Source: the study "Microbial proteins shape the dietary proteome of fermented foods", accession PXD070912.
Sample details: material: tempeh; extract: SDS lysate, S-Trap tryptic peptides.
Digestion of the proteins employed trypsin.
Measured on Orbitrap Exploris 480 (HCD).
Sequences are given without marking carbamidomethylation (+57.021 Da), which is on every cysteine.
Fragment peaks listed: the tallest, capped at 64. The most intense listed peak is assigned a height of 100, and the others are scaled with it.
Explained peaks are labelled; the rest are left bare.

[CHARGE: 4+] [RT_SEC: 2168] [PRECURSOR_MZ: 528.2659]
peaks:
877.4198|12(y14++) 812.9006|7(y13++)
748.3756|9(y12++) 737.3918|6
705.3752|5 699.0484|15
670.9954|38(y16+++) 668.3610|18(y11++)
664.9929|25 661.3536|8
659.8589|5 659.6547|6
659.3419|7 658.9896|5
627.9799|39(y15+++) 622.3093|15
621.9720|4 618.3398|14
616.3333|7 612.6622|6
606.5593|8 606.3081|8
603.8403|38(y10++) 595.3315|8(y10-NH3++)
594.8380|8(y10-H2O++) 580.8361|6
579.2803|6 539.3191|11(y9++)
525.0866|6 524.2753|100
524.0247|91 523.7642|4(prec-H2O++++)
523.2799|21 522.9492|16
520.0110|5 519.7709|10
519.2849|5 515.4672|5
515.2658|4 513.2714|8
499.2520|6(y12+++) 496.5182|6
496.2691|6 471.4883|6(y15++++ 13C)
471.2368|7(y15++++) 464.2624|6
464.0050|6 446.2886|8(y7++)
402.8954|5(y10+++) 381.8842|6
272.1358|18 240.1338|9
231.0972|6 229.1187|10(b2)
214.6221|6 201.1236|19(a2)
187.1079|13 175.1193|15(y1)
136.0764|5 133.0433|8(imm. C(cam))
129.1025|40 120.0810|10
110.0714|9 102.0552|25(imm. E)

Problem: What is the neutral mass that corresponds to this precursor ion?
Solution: It is 2109.034 Da, since (m/z − 1.00728) × 4 gives that value.

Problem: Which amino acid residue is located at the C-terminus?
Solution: R, that is, arginine.

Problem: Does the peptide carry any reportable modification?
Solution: No modifications to list.

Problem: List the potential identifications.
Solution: VEKEECEEGEIPRPRPR
Confidence in the match: confident
Other contenders: none in contention